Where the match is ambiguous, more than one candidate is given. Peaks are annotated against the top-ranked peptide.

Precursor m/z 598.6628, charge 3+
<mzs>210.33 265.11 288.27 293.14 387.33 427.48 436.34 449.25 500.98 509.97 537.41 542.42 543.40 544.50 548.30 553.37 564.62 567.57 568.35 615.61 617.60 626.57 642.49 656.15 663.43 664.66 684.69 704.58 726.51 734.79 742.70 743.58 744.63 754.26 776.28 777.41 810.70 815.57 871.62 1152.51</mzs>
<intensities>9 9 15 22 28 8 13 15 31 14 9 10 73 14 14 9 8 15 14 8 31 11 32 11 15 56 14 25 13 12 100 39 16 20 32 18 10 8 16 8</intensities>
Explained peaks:
m/z 265.11: a2
m/z 288.27: y2
m/z 293.14: b2
m/z 387.33: y3
m/z 427.48: y7-H2O++
m/z 436.34: y7++
m/z 449.25: b4
m/z 500.98: y8-H2O++ or y13+++
m/z 509.97: y8++
m/z 543.40: y4
m/z 544.50: y4 M+1
m/z 548.30: b5
m/z 617.60: b11-H2O++
m/z 626.57: b11++
m/z 642.49: y5
m/z 663.43: b6
m/z 664.66: y11-H2O++
m/z 704.58: b12++
m/z 726.51: y6-NH3
m/z 742.70: y13-H2O++
m/z 754.26: b13++
m/z 810.70: b14++
m/z 871.62: y7
m/z 1152.51: b10
Candidates, best first:
1) YEGVVDIFQTVK(fo)VLR	0.90
Modified residues: formylation on K12
Molecular formula: C83H132N20O24
Theoretical neutral mass: 1792.9723 Da
Share of listed intensity explained: 72%
Bond coverage: 11 of 14
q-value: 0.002
Observed mass: 1792.967 Da

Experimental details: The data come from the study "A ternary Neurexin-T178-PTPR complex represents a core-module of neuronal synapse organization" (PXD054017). The study covers Mus musculus and Rattus norvegicus. Sample conditions: material: brain membrane fraction; treatment: affinity purification with anti-PTPRS; method: Orbitrap Elite, CID top10. The proteins underwent trypsin digestion. Dissociation method: CID. Fragment m/z values are accurate only to about 0.5.